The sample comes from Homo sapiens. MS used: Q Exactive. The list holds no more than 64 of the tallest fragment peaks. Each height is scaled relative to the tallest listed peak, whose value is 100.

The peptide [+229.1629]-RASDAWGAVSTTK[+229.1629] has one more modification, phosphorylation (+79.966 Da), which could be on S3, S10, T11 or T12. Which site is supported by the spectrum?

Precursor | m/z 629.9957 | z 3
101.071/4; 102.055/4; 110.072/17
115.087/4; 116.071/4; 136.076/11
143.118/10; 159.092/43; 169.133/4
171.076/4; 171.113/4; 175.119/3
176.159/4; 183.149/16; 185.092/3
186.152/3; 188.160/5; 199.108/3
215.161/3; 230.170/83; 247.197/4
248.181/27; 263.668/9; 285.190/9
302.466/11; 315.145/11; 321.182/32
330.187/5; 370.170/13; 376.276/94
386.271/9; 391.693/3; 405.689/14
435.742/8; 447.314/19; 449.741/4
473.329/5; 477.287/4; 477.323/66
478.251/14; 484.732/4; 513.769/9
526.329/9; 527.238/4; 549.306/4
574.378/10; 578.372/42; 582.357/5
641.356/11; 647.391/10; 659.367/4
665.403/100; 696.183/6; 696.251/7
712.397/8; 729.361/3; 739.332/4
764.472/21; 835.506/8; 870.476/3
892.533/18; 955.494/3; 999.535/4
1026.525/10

Judged by y4 at 665.403, y5 at 764.472 and y7 at 892.533, the fit is to S3 and not to S10. Judged by y3 at 578.372, y4 at 665.403 and y5 at 764.472, the fit is to S3 and not to T11. The signal assigned to y2 at 477.323, y3 at 578.372 and y4 at 665.403 is compatible with S3 and not with T12. The modification resides on S3; written in full, [+229.1629]-RAS[+79.9663]DAWGAVSTTK[+229.1629].

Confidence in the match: 99%
Peak identities:
- 143.118: internal AV-CO
- 159.092: imm(W)
- 171.113: internal AV
- 230.170: cleaved tag
- 263.668: b3-H3PO4^2
- 315.145: internal AWG
- 321.182: b4-H3PO4^2
- 370.170: b4^2
- 376.276: y1
- 386.271: b1
- 405.689: b5^2
- 449.741: b6-H3PO4^2
- 477.323: y2
- 478.251: b7-H3PO4^2
- 513.769: b8-H3PO4^2
- 526.329: b3-H3PO4
- 527.238: b7^2
- 578.372: y3
- 641.356: b4-H3PO4
- 647.391: y4-H2O
- 665.403: y4
- 712.397: b5-H3PO4
- 739.332: b4
- 764.472: y5
- 835.506: y6
- 892.533: y7
- 955.494: b7-H3PO4
- 1026.525: b8-H3PO4